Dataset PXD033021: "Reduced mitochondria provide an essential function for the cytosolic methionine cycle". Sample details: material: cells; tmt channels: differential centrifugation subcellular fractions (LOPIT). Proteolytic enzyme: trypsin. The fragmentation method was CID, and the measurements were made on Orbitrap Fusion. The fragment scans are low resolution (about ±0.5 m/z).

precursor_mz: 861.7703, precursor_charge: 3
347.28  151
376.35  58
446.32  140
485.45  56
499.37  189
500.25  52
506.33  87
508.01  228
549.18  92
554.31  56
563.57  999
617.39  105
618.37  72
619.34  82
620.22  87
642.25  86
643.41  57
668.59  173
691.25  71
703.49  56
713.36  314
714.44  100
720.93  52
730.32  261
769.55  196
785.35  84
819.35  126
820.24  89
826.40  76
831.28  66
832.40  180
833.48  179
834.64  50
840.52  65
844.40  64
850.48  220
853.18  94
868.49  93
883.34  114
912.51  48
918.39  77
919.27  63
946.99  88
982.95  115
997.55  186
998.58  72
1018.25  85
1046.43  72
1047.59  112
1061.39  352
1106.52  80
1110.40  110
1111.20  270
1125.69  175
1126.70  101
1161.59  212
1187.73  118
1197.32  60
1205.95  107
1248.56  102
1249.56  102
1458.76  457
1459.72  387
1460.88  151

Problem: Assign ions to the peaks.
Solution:
mz,ion
549.18,y4+
620.22,y5+ +A
691.25,y6+ +A
819.35,y7+ +Q
918.39,y8+ +V
1046.43,y9+ +Q
1161.59,y10+ +D
1248.56,y11+ +S
1458.76,y13+ +PL
730.32,y13++
713.36,b5+
997.55,b7+ +FH
499.37,b7++
1125.69,b8+ +Q
563.57,b8++
668.59,b10++ +PL
769.55,b12++ +SD
883.34,b14++ +QV
946.99,b15++ +Q
982.95,b16++ +A
1018.25,b17++ +A
720.93,y13-H2O++
714.44,b5+ 13C
998.58,b7+ 13C
1126.70,b8+ 13C
1459.72,y13+ 13C

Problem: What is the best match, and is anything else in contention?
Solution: [TMT6plex]-ANLNAFHQPLSDQVQAAMQDR [secure]

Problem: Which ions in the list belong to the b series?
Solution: b5, b7, b8, b10, b12, b14, b15, b16 and b17.

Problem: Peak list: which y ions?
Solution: y4, y5, y6, y7, y8, y9, y10, y11 and y13.

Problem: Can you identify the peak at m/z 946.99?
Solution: The peak at m/z 946.99 is the ion b15++, which here means the first 15 residues (ANLNAFHQPLSDQVQ), charge 2+.

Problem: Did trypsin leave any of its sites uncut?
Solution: There are none.